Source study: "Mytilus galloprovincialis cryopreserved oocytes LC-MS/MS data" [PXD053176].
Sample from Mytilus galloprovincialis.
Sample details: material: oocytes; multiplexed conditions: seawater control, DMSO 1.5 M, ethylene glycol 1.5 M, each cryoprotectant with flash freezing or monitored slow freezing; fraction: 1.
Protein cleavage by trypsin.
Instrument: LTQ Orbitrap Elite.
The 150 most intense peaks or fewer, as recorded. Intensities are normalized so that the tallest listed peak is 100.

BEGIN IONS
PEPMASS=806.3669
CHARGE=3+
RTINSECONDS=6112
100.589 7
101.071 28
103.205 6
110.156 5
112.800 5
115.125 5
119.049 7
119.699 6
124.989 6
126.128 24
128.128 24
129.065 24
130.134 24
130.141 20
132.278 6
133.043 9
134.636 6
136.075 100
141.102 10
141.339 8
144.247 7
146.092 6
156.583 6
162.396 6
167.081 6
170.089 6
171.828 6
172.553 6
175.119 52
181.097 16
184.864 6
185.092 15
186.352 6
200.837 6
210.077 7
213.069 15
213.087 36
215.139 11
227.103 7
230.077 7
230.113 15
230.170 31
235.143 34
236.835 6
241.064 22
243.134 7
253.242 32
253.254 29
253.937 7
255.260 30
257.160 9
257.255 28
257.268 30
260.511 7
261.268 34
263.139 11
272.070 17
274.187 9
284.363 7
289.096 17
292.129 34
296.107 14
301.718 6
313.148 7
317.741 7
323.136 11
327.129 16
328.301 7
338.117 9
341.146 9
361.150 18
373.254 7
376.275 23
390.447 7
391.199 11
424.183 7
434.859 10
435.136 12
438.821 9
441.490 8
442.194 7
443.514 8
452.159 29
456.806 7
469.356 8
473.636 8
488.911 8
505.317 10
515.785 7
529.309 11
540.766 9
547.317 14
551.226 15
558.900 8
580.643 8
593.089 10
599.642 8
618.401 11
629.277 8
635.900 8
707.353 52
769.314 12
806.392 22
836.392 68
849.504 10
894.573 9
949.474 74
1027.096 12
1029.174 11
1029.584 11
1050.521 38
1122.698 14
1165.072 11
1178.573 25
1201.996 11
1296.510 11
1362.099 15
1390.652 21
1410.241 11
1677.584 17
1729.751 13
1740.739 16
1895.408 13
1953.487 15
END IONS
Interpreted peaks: y1 = 175.12 | y2 = 274.19 | y3 = 373.25 | y5 = 547.32 | y6 = 707.35 | y7 = 836.39 | y8 = 949.47 | y9 = 1050.52 | y10 = 1178.57 | y12 = 1390.65 | b2 = 263.14 | b3 = 391.20 | b4 = 551.23 | y2-NH3 = 257.16 | y5-H2O = 529.31 | a2 = 235.14 | int(NPD) = 327.13 | int(PDQ) = 341.15 | int(PDQT) = 442.19 | int(YQC(cam)) = 452.16 | imm(Q) = 101.07 | imm(C(cam)) = 133.04 | imm(Y) = 136.08 | tag reporter = 126.13 | tag reporter = 128.13 | tag reporter = 130.13 | tag reporter = 130.14
Potential peptides:
- VYQC(cam)YQANPDQTLEC(cam)SSVVR (99%)
Mods: carbamidomethylation on C4 and carbamidomethylation on C15
Elemental formula: C101H157N29O36S2
Calculated mass: 2416.0787 Da
Backbone bonds with an ion: 13 of 19
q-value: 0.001
From protein: Coiled-coil-helix-coiled-coil-helix domain-containing protein 3, mitochondrial (MGAL_10B029209, A0A8B6HGJ1)
Measured neutral mass: 2416.079 Da